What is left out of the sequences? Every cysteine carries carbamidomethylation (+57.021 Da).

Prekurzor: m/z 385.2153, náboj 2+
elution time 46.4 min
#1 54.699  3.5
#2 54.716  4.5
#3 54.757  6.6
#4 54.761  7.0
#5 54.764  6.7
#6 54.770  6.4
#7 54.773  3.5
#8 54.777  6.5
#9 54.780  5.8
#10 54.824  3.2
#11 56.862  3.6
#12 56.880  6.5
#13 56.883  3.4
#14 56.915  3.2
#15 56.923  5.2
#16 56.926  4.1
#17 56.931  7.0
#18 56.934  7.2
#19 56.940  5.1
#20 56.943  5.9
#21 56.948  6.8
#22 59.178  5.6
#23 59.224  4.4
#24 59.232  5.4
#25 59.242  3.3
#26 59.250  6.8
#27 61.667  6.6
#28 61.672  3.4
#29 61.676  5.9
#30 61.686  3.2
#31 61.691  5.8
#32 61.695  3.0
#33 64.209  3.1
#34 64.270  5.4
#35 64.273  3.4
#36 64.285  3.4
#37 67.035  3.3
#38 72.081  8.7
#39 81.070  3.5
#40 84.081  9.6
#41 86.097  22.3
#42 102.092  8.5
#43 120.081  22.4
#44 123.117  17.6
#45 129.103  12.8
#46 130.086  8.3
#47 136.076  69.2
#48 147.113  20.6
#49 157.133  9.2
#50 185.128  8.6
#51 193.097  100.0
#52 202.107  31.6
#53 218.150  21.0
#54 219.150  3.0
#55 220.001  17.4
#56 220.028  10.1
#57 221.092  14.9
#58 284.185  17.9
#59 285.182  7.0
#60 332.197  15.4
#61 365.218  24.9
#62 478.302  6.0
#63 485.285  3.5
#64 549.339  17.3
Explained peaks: imm. K-NH3 at 84.081, imm. L/I at 86.097, imm. F at 120.081, y1-H2O at 129.103, y1-NH3 at 130.086, imm. Y at 136.076, y1 at 147.113, internal AI-CO at 157.133, internal AI at 185.128, a2 at 193.097, y2 at 218.150, b2 at 221.092, internal AIF at 332.197, y3 at 365.218, y4 at 478.302, y5 at 549.339
Candidate peptides:
- GYAIFAK, high, 98%
PTMs: none
Calculated mass: 768.4170 Da
Error: -1.3 ppm
Protein: Fatty acid synthase (FASN3, Q7PLB8)
Position in protein: 487-493
Stretches of unproven order: G1-Y2

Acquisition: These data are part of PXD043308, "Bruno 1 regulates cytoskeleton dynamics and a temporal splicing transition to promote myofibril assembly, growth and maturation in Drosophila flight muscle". Organism of origin: Drosophila melanogaster. The protein sample was treated with trypsin for digestion. The mass spectrometer used was Q Exactive HF, with HCD as the fragmentation method.